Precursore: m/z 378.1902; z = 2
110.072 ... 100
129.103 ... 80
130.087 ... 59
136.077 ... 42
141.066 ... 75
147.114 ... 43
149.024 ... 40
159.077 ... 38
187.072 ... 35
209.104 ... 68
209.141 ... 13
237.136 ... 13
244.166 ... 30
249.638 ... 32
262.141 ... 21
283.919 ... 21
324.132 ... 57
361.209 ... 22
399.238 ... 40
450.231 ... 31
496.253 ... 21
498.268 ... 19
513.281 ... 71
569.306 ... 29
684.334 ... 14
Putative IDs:
- ADAHVDK (confidence 99%)
Monoisotopic mass: 754.3610 Da | Precursor mass error: +6.5 ppm | Intensity explained: 64% | Protein: Histidine-rich glycoprotein (hrg, A0A915VF08) | Protein positions: 57-63 | Protein's organism: Equus caballus | Neutral mass: 754.366 Da | Order not shown by the fragments: none
Ion assignments:
  110.072 H immonium
  129.103 y1-H2O
  130.087 y1-NH3
  147.114 y1
  159.077 a2
  187.072 b2
  209.104 internal AH
  209.141 internal HV-CO
  237.136 internal HV
  249.638 y4++
  262.141 y2
  324.132 internal DAH
  361.209 y3
  498.268 y4
  569.306 y5
  684.334 y6

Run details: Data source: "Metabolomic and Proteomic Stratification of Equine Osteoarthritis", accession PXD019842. The sample analysed here came from Equus caballus. Sample details: material: synovial fluid; extract: ProteoMiner depleted. The protease here was trypsin. Data were collected on Q Exactive.